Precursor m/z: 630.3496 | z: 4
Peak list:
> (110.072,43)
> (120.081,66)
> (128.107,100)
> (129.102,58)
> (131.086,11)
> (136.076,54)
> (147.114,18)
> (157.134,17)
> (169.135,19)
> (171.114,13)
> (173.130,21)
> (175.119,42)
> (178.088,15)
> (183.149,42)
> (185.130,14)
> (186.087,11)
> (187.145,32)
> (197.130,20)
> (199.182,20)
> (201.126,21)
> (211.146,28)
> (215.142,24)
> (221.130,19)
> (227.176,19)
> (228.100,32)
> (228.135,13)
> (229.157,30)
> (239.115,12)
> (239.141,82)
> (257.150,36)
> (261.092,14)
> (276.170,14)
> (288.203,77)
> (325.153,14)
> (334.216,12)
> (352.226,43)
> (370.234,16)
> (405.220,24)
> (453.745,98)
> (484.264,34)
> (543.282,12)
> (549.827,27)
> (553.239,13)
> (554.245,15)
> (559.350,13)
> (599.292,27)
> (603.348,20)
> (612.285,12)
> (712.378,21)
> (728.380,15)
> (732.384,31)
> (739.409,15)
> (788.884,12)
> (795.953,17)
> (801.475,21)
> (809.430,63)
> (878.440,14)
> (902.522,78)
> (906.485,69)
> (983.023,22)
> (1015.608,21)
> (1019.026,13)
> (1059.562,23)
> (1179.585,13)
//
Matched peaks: 110.072: immonium H | 120.081: immonium F | 128.107: a1 | 157.134: int. LA-CO | 175.119: y1 | 183.149: int. PL-CO | 185.130: int. LA | 187.145: int. TL-CO | 197.130: int. TL-H2O | 199.182: int. LL-CO | 211.146: int. PL | 215.142: int. TL | 227.176: int. LL | 228.135: int. LN | 229.157: a2 | 239.115: int. HT | 239.141: b2-H2O | 257.150: b2 | 276.170: y2 | 352.226: b3-H2O | 370.234: b3 | 405.220: y7++ | 453.745: y8++ | 484.264: y4 | 599.292: y5 | 712.378: y6 | 809.430: y7 | 906.485: y8 | 983.023: y18++ | 1179.585: y11
Proposed peptides:
1. [Acetyl]-LTLLAPLNSVFKDGTPPIDAHTR	highly likely
Explained intensity: 58%
Organism: Homo sapiens
Residues whose order the peaks leave open: L1-T2, L4-A5, P6-K12, D13-T15, A20-H21

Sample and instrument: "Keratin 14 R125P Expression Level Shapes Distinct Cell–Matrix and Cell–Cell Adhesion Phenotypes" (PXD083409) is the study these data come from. The sample was obtained from Homo sapiens. Conditions of this sample: material: integrin adhesion complexes from keratinocytes; time: 72 h culture; extract: DTBP-crosslinked integrin adhesion complex isolation, in-gel trypsin digestion. Digest: trypsin. The peptides were measured on Q Exactive HF.